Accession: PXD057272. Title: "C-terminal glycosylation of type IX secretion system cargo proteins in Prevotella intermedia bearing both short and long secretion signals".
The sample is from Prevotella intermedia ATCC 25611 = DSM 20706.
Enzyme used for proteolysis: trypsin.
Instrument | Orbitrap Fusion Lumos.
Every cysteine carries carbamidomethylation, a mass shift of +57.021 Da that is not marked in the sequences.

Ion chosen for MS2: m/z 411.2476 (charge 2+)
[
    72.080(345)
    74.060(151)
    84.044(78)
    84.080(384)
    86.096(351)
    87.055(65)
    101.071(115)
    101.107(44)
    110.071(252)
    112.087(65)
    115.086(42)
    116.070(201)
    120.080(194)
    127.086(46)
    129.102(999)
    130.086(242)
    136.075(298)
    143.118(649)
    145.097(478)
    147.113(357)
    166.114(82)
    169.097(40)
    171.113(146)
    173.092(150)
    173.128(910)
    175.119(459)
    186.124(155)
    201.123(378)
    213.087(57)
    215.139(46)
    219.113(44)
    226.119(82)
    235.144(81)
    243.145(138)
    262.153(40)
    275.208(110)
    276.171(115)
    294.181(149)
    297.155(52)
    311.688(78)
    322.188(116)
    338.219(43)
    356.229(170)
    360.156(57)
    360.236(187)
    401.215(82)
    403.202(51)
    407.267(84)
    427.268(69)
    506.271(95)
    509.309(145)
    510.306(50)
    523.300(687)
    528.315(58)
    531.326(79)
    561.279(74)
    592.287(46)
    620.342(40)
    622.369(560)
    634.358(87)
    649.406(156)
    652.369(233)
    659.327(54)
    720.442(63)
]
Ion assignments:
147.113: y1
294.181: y2
407.267: y3
649.406: y5
720.442: y6
173.092: b2
528.315: b5
129.102: y1-H2O
130.086: y1-NH3
276.171: y2-H2O
510.306: b5-H2O
74.060: a1
145.097: a2
356.229: internal NKI
427.268: internal ANKI
84.080: imm K-NH3
86.096: imm L/I
87.055: imm N
101.107: imm K
120.080: imm F
Assignment: TANKIFK
P(correct): 99%
PTMs: none; Calculated mass: 820.4807 Da; Cleavages seen: 5 of 6; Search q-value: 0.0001; Precursor neutral mass: 820.481 Da; Order taken from the database: N3-K4